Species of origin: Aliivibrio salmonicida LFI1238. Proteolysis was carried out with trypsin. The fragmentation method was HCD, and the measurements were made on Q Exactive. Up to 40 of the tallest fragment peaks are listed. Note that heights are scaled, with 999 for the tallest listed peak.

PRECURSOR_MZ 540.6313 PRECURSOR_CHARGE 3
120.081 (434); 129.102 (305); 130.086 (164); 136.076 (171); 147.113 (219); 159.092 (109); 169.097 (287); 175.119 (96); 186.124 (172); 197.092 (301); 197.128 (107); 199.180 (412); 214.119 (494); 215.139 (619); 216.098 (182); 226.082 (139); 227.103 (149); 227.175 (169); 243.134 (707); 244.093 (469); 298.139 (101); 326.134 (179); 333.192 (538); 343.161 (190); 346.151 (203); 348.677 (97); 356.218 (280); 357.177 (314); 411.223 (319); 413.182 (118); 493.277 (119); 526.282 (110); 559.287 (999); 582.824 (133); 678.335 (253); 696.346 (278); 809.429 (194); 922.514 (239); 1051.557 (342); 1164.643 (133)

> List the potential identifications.
VNELIELIHPEWK 99%

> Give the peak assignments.
y1-H2O 129.102; y1-NH3 130.086; y1 147.113; immonium W 159.092; a2 186.124; b2-NH3 197.092; int. LI-CO 199.180; b2 214.119; int. EL-CO 215.139; int. NE-CO 216.098; int. NE-H2O 226.082; int. PE 227.103; int. LI 227.175; int. EL 243.134; int. NE 244.093; b3-NH3 326.134; y2 333.192; b3 343.161; y5++ 348.677; int. ELI 356.218; int. NEL 357.177; int. PEW 413.182; int. ELIH 493.277; y8++ 526.282; y4 559.287; y9++ 582.824; y5-H2O 678.335; y5 696.346; y6 809.429; y7 922.514; y8 1051.557; y9 1164.643